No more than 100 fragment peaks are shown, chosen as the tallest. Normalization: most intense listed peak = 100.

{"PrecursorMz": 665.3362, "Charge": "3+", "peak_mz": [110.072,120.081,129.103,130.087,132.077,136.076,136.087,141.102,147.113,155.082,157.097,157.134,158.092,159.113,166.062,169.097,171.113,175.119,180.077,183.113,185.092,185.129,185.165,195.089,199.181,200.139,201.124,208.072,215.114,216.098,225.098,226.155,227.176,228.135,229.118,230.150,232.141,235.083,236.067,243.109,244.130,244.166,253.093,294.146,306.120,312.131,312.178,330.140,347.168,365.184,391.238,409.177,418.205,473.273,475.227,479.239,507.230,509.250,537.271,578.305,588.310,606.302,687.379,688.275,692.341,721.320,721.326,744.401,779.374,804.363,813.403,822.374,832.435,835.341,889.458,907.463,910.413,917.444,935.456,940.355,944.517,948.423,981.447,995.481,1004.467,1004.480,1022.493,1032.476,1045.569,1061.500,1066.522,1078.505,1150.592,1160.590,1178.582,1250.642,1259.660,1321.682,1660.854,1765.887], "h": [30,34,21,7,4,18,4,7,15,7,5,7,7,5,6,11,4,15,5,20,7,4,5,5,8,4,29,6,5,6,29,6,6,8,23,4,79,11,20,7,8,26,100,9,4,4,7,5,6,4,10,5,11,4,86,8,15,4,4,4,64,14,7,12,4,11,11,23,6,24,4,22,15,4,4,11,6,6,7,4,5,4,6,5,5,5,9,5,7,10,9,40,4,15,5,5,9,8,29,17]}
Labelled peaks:
110.072 imm. H
158.092 y1-NH3
175.119 y1
201.124 a2
215.114 y2-NH3
229.118 b2
232.141 y2
244.130 internal-SGV
330.140 y3-NH3
347.168 y3
418.205 y4
475.227 y5
507.230 internal-PSQGH
588.310 y6
606.302 internal-PSQGHV
687.379 y7
744.401 y8
944.517 y10
1032.476 b10-H2O
1045.569 y11
1160.590 y12
1259.660 y13
1765.887 y18
Hits: {"IDPSQGHVDTISGVLGADGR": 0.99}
Elemental formula: C83H136N26O31
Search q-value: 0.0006

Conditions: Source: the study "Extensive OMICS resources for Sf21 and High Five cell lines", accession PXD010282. The study covers Spodoptera frugiperda and Trichoplusia ni. Sample conditions: strain: Sf21; material: cells; extract: tryptic peptides, high pH reversed-phase prefractionated; method: MaxQuant Andromeda peak list, HCD FTMS. Digest: trypsin. These are deconvoluted peaks, so an ion of higher charge, the precursor included, can appear at its 1+ m/z.